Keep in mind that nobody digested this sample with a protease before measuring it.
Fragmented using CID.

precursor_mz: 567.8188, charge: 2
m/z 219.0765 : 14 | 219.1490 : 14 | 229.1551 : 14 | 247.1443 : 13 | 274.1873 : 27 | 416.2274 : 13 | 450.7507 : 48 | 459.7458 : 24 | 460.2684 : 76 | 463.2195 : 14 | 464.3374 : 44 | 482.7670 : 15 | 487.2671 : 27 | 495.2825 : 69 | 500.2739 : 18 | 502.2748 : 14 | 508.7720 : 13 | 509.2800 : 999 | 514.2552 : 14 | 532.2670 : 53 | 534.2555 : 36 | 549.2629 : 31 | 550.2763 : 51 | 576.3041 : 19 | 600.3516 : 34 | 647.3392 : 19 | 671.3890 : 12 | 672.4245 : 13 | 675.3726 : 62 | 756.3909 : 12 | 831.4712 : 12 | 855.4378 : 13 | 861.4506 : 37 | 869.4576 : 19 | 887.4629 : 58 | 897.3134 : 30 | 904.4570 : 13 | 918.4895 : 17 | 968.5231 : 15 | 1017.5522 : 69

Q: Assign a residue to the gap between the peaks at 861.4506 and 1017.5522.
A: Gap 156.1016: arginine (R), residue mass 156.1011.

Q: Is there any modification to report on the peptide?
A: None.

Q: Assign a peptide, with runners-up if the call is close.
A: GLYELVWRV
How sure: firm, 99%
Other contenders: none in contention

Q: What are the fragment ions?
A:
- 274.19: y2+
- 460.27: y3+
- 672.42: y5+
- 482.77: y7++
- 463.22: b4+
- 576.30: b5+
- 675.37: b6+
- 861.45: b7+
- 1017.55: b8+
- 509.28: b8++
- 500.27: b8-H2O++
Looks chimeric with: VFDTAIAHLF (2+, m/z 567.30): b2+ 247.14, y3+ 416.23, y4+ 487.27, b5+ 534.26, y5+ 600.35, b6+ 647.34, y6+ 671.39, b8+ 855.44, y8+ 887.46, b9+ 968.52